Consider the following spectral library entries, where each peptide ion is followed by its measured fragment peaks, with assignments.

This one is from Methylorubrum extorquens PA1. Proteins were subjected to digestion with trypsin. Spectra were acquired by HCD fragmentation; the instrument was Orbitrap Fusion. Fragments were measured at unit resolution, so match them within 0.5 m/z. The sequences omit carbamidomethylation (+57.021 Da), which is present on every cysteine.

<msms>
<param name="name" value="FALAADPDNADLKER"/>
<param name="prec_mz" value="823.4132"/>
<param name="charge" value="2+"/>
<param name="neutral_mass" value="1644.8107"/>
<MZ>120.2 129.3 191.1 219.1 226.1 332.3 371.1 383.3 403.3 432.3 446.2 464.0 469.4 476.3 485.6 491.4 529.3 548.3 571.3 573.8 586.8 589.8 607.8 615.3 622.3 626.0 636.3 642.5 647.3 648.6 651.5 660.4 665.5 693.5 700.4 703.0 714.4 728.9 740.1 754.2 761.4 777.8 780.4 781.5 782.3 787.7 792.9 802.1 806.3 814.6 825.8 884.9 905.5 941.6 1027.7 1057.7 1058.6 1073.2 1172.7 1173.7 1243.7 1244.7 1295.8 1314.8</MZ>
<intensity>12 15 13 43 11 22 22 12 26 17 12 20 10 20 13 10 53 21 11 12 19 32 11 15 11 12 14 13 13 19 17 18 49 11 13 20 19 25 15 10 14 10 16 13 12 12 16 11 21 16 19 10 11 21 10 100 16 10 12 11 13 16 12 16</intensity>
<annotation>"" "" "a2" "b2" "" "b3" "" "" "b4" "y3" "" "" "" "" "" "" "y9²⁺" "" "b6-H2O" "" "" "" "" "" "" "" "" "" "" "" "" "y5" "" "" "" "" "y13²⁺ or y6-NH3" "" "" "" "" "" "" "" "" "" "" "" "" "parent-H2O²⁺" "" "" "" "" "" "y9" "y9 isotope" "" "y10" "" "y11" "" "" "y12"</annotation>
</msms>
Conf.: 0.99

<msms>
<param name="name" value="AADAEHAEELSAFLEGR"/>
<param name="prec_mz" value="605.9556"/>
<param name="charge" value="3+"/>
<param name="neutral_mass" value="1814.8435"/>
<MZ>115.2 120.3 129.2 130.2 136.1 143.1 159.1 171.1 183.1 184.1 187.1 197.1 199.1 201.2 217.1 219.1 227.2 232.1 233.1 242.1 258.1 267.1 311.1 361.1 413.3 419.2 426.1 472.4 474.3 518.5 545.5 547.6 562.8 565.4 580.0 600.3 621.4 622.3 653.2 654.5 655.4 667.4 672.4 673.4 692.4 693.7 697.1 698.8 702.2 723.0 742.8 754.4 761.9 778.1 779.5 780.6 786.6 795.4 834.1 837.6 924.4 925.4 1064.8 1090.6</MZ>
<intensity>23 31 23 18 30 26 48 25 40 16 15 15 41 15 15 25 19 27 23 21 16 19 17 36 15 14 17 17 80 30 30 37 15 16 19 17 100 15 21 14 15 18 38 15 52 20 19 14 28 30 22 16 15 16 68 29 24 35 17 24 43 19 16 17</intensity>
<annotation>"a2" "immonium F" "" "" "" "b2" "" "" "" "" "" "" "" "" "" "" "" "y2" "" "" "b3" "" "" "y3" "" "" "" "" "y4" "" "" "" "b11²⁺" "" "" "parent-H2O³⁺" "y5" "y5 isotope" "" "" "" "" "" "" "y6" "" "" "" "" "" "" "" "" "" "y7" "y7 isotope" "" "b8" "" "y15²⁺" "b9" "b9 isotope" "" ""</annotation>
</msms>
Conf.: 0.99

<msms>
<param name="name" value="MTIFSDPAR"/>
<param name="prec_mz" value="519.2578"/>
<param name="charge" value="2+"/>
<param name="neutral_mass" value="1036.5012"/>
<MZ>120.3 129.3 136.1 145.1 147.1 149.1 159.1 160.1 175.2 187.2 205.1 215.0 216.1 221.0 223.0 233.1 234.2 261.2 281.1 283.1 289.2 298.8 299.8 300.9 326.2 326.9 328.2 337.6 341.0 343.2 344.3 345.1 346.2 347.1 359.0 369.4 375.1 394.1 403.5 404.1 415.1 418.8 438.9 443.8 458.3 489.1 503.3 505.9 507.0 510.4 515.2 545.3 546.4 555.9 606.8 692.4 693.5 700.4 704.5 713.8 805.4 806.5 906.5 907.7</MZ>
<intensity>13 6 5 5 4 21 7 36 9 17 33 37 5 4 3 35 4 9 63 4 4 35 6 5 7 7 21 3 7 85 11 6 8 4 7 3 4 4 5 4 20 4 4 4 17 4 4 9 5 5 4 37 9 4 3 100 15 4 5 7 41 12 9 8</intensity>
<annotation>"immonium F" "" "" "" "" "" "" "" "y1" "" "a2" "" "" "" "" "b2" "" "" "" "" "" "" "" "" "y3-NH3" "" "b3-H2O" "" "" "y3" "" "" "b3" "" "" "" "" "" "" "" "" "" "" "" "y4" "" "" "" "" "parent-H2O²⁺" "" "y5" "y5 isotope" "" "" "y6" "y6 isotope" "" "" "" "y7" "y7 isotope" "y8" ""</annotation>
</msms>
Conf.: 0.99

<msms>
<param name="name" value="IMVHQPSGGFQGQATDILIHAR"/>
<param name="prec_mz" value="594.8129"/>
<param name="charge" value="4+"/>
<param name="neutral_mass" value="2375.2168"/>
<MZ>120.2 169.1 175.2 177.1 186.1 217.1 237.2 245.0 246.1 248.8 257.1 266.1 276.1 297.1 305.3 361.8 365.2 366.1 368.1 373.6 383.2 384.3 435.9 469.6 496.2 497.2 498.1 505.2 505.9 514.0 560.5 569.5 584.1 589.6 597.8 598.5 609.4 610.4 644.1 653.3 654.2 662.1 679.0 722.6 723.5 749.7 793.5 794.4 810.6 837.5 838.6 876.1 876.8 884.7 907.6 908.5 938.6 939.7 940.6 1009.6 1010.8 1054.6 1055.5 1194.7</MZ>
<intensity>81 53 15 10 29 46 15 15 26 14 10 18 12 17 11 15 20 9 13 13 86 12 28 16 100 36 16 23 19 46 27 10 9 12 41 54 97 34 9 53 24 14 13 25 20 12 10 11 10 40 28 12 11 44 42 26 50 31 10 22 28 19 12 15</intensity>
<annotation>"immonium F" "" "y1" "" "" "a2" "" "b2" "y2" "y4²⁺" "" "" "" "" "b5²⁺ or y5²⁺" "y6²⁺" "y3-H2O" "" "" "" "y3" "y3 isotope" "" "" "y4" "y4 isotope" "" "" "" "" "" "y10²⁺" "" "" "y11²⁺" "" "y5 or b5" "" "" "" "" "y12²⁺" "" "y6" "" "" "b7" "" "" "y7" "" "" "" "y17²⁺ or b17²⁺" "b9" "b9 isotope" "y8" "y8 isotope" "" "y9" "" "b10" "b10 isotope" "y11"</annotation>
</msms>
Conf.: 0.99